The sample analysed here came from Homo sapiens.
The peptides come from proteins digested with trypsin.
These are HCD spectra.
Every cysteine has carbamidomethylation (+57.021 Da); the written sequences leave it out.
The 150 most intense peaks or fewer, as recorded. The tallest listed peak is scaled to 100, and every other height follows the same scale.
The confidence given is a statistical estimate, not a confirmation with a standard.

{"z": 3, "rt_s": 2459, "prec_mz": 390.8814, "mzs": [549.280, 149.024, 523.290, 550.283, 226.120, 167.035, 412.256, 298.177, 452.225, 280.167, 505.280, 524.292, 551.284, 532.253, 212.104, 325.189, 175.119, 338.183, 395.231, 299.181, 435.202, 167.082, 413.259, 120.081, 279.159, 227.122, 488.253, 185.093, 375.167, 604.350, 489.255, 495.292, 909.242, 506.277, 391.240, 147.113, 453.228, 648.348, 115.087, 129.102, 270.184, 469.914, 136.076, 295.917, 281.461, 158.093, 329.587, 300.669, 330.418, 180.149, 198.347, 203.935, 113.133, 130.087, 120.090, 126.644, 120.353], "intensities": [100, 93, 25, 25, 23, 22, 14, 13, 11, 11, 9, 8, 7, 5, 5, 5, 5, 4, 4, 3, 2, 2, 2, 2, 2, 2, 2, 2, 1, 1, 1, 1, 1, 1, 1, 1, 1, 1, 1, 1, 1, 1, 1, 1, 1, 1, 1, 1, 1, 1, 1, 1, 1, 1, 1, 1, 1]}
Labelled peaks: y(1) (175.12); y(2) (338.18); y(3) (452.23); y(4) (549.28); y(5) (648.35); b(2) (185.09); b(3) (298.18); b(4) (395.23); b(5) (523.29); y(1)-NH3 (158.09); y(3)-NH3 (435.20); y(4)-NH3 (532.25); b(2)-H2O (167.08); b(3)-H2O (280.17); b(5)-H2O (505.28); b(6)-H2O (604.35); a(3) (270.18); a(5) (495.29); internal PN (212.10); internal PQ (226.12); internal PQV (325.19); internal PNY (375.17); imm Y (136.08); internal PQ 13C (227.12); b(3) 13C (299.18); y(3) 13C (453.23); b(5) 13C (524.29); y(4) 13C (550.28); y(4) 13C2 (551.28)
Possible sequences:
* PSIPQVPNYR [99%]
Modifications: none
Theoretical neutral mass: 1169.6193 Da
Explained intensity: 64%
Source protein: Tubulinyl-Tyr carboxypeptidase 2 (VASH2, Q86V25)
Residues: 93-102
Taxon: Homo sapiens
Measured neutral mass: 1169.622 Da